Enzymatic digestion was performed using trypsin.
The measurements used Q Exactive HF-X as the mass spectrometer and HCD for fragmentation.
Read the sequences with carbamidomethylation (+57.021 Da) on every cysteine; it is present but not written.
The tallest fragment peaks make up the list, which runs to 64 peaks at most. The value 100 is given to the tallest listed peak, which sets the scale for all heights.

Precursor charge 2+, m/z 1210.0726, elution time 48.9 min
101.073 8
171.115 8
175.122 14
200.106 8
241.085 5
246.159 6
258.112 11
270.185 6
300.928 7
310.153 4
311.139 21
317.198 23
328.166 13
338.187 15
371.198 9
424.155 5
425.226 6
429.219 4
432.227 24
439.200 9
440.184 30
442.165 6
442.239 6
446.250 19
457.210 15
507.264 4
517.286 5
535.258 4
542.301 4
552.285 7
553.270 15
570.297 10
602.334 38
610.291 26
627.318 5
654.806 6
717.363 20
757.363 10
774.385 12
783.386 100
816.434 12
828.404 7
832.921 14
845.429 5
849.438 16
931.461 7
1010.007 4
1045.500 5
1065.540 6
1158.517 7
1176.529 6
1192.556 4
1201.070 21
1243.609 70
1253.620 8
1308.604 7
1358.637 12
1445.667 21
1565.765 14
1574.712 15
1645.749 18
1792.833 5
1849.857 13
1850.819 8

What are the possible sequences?
QAQELGFAESDPTNDVDGIDAAR (near certain, 99%)

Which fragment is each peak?
101.073 [a(1)], 171.115 [int LG], 175.122 [y(1)], 200.106 [b(2)], 246.159 [y(2)], 258.112 [int QE], 310.153 [b(3)-H2O], 311.139 [b(3)-NH3], 317.198 [y(3)], 328.166 [b(3)], 371.198 [int QEL], 432.227 [y(4)], 439.200 [b(4)-H2O], 440.184 [b(4)-NH3], 442.239 [int AQEL], 457.210 [b(4)], 542.301 [a(5)], 552.285 [b(5)-H2O], 553.270 [b(5)-NH3], 570.297 [b(5)], 602.334 [y(6)], 610.291 [b(6)-NH3], 627.318 [b(6)], 717.363 [y(7)], 757.363 [b(7)-NH3], 774.385 [b(7)], 816.434 [y(8)], 828.404 [b(8)-NH3], 845.429 [b(8)], 931.461 [y(9)], 1045.500 [y(10)], 1158.517 [b(11)-H2O], 1176.529 [b(11)], 1201.070 [prec-H2O 2+], 1243.609 [y(12)], 1358.637 [y(13)], 1445.667 [y(14)], 1574.712 [y(15)], 1645.749 [y(16)], 1792.833 [y(17)], 1849.857 [y(18)]

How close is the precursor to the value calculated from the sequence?
Error in ppm: +15.3 (calculated m/z 1210.0540).

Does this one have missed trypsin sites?
No missed cleavages.

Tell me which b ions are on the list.
b2, b3, b4, b5, b6, b7, b8 and b11.